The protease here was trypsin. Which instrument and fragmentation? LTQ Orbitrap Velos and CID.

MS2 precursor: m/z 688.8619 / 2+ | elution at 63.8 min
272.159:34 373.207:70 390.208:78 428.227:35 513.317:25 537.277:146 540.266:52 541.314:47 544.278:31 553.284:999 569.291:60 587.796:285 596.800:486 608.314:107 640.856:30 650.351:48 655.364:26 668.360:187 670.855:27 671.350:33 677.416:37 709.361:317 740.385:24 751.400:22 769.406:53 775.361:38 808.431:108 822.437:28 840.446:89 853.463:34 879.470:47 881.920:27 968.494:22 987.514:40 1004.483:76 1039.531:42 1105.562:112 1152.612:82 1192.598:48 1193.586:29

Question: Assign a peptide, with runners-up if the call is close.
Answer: ALSPEAVTAFNTR 99%

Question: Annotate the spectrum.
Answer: y3 = 390.208, y4 = 537.277, y5 = 608.314, y6 = 709.361, y7 = 808.431, y8 = 879.470, y10 = 1105.562, y10^2 = 553.284, y11 = 1192.598, y11^2 = 596.800, b3 = 272.159, b6 = 569.291, b7 = 668.360, b8 = 769.406, b9 = 840.446, b10 = 987.514, y10-H2O^2 = 544.278, y11-H2O^2 = 587.796, b7-H2O = 650.351, b8-H2O = 751.400, b9-H2O = 822.437

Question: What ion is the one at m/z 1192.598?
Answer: m/z 1192.598, ion y11, the last 11 residues (SPEAVTAFNTR), charge 1+.